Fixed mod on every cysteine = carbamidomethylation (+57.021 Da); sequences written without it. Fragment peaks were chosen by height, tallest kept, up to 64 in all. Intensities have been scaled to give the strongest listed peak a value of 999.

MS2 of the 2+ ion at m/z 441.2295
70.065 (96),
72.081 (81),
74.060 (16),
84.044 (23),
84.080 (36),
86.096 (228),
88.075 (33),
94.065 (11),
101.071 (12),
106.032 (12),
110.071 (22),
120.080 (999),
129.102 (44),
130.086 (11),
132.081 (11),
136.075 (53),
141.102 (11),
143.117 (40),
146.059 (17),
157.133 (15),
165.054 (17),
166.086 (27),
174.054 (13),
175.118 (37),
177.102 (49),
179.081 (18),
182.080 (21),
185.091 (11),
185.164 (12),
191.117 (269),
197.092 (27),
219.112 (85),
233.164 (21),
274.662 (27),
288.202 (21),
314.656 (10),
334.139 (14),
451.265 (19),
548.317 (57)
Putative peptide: FADPYLR
Posterior probability: 0.40
Annotated peaks:
70.065 (96) <Imm-P>,
72.081 (81) <unassigned>,
74.060 (16) <unassigned>,
84.044 (23) <unassigned>,
84.080 (36) <unassigned>,
86.096 (228) <Imm-L/I>,
88.075 (33) <unassigned>,
94.065 (11) <unassigned>,
101.071 (12) <unassigned>,
106.032 (12) <unassigned>,
110.071 (22) <unassigned>,
120.080 (999) <Imm-F>,
129.102 (44) <unassigned>,
130.086 (11) <unassigned>,
132.081 (11) <unassigned>,
136.075 (53) <Imm-Y>,
141.102 (11) <unassigned>,
143.117 (40) <unassigned>,
146.059 (17) <unassigned>,
157.133 (15) <unassigned>,
165.054 (17) <unassigned>,
166.086 (27) <unassigned>,
174.054 (13) <unassigned>,
175.118 (37) <y1>,
177.102 (49) <unassigned>,
179.081 (18) <unassigned>,
182.080 (21) <unassigned>,
185.091 (11) <unassigned>,
185.164 (12) <unassigned>,
191.117 (269) <a2>,
197.092 (27) <unassigned>,
219.112 (85) <b2>,
233.164 (21) <unassigned>,
274.662 (27) <y4++>,
288.202 (21) <y2>,
314.656 (10) <unassigned>,
334.139 (14) <b3>,
451.265 (19) <y3>,
548.317 (57) <y4>

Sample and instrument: Proteins were subjected to digestion with trypsin. Fragmentation was carried out by HCD.